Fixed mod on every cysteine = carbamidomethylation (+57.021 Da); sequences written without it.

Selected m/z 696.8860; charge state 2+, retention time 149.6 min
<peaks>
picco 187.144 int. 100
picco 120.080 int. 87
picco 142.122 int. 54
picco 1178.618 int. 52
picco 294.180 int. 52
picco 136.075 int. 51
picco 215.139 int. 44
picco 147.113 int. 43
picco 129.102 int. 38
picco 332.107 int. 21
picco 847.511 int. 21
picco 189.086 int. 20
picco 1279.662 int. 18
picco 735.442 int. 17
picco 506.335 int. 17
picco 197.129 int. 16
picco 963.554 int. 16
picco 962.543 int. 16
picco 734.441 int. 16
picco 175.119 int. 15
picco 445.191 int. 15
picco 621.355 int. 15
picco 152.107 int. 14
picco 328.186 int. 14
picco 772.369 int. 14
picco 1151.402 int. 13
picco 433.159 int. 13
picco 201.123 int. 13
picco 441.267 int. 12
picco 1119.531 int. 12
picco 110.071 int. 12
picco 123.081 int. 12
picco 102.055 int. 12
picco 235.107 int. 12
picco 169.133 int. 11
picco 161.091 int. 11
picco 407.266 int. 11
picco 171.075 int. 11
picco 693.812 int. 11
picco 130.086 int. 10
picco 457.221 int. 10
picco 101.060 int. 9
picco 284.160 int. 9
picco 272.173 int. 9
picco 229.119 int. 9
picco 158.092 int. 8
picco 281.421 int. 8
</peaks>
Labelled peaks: 147.11 (y1) | 294.18 (y2) | 407.27 (y3) | 506.34 (y4) | 621.36 (y5) | 734.44 (y6) | 962.54 (y8) | 1178.62 (y10) | 1279.66 (y11) | 215.14 (b2) | 129.10 (y1-H2O) | 130.09 (y1-NH3) | 197.13 (b2-H2O) | 284.16 (b3-H2O) | 187.14 (a2) | 161.09 (internal TS-CO) | 171.08 (internal TS-H2O) | 189.09 (internal TS) | 201.12 (internal DI-CO) | 229.12 (internal DI) | 328.19 (internal LDV) | 332.11 (internal SED) | 441.27 (internal ILDV) | 445.19 (internal SEDI) | 102.06 (immonium E) | 120.08 (immonium F) | 963.55 (y8 M+1)
Putative IDs:
1. ITSEDILDVIFK 99%
Modifications: none; Formula: C64H105N13O21; Calculated monoisotopic mass: 1391.7548 Da; Error: +1.9 ppm; Matched intensity: 68%; Backbone bonds with an ion: 9 of 11; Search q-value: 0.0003; Organism: Mytilus edulis

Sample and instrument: The specimen is from Mytilus edulis. The sample: material: digestive gland mitochondria; extract: phosphoprotein enrichment; treatment: hypoxia-reoxygenation (10 min anoxia, 15 min reoxygenation). Digested with trypsin. Instrument of acquisition: Q Exactive.